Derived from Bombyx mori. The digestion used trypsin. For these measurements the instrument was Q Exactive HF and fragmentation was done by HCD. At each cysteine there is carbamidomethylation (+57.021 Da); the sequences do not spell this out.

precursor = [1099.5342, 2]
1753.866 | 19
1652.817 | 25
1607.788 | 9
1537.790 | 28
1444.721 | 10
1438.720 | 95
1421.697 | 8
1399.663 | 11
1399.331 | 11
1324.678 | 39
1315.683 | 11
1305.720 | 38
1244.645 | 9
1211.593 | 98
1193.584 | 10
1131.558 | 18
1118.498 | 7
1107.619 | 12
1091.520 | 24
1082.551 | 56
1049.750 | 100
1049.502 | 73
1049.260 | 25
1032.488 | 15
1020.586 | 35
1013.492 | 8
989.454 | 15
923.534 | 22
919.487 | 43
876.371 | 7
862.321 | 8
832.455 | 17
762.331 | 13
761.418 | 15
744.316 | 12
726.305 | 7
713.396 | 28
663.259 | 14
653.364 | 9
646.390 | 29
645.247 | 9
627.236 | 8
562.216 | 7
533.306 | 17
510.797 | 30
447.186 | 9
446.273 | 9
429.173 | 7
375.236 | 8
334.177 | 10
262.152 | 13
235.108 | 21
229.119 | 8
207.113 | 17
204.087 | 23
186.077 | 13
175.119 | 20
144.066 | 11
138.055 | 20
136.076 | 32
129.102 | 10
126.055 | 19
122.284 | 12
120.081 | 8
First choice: SFVEQYEAIVNNHQQYTK (fairly high, 90%)
Chemical formula: C98H144N26O32 | Calculated mass: 2197.0440 Da | Precursor error: +4.5 ppm | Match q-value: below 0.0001
Fragment assignments: 1032.488 y8, 1131.558 y9, 1244.645 y10, 1315.683 y11, 1444.721 y12, 1607.788 y13, 235.108 b2, 334.177 b3, 129.102 y1-H2O, 1049.502 b9-H2O, 207.113 a2, 120.081 Imm-F, 136.076 Imm-Y
Another precursor seems to contribute: SSGGGTTDVNIEYSADLSALSR, 2+, precursor 1100.52. Ions: 175.119 y1, 262.152 y2, 375.236 y3, 446.273 y4, 447.186 b6, 533.306 y5, 646.390 y6, 663.259 b8, 761.418 y7, 762.331 b9, 832.455 y8, 876.371 b10, 919.487 y9, 989.454 b11, 1082.551 y10, 1118.498 b12, 1211.593 y11, 1324.678 y12, 1438.720 y13, 1537.790 y14, 1652.817 y15, 1753.866 y16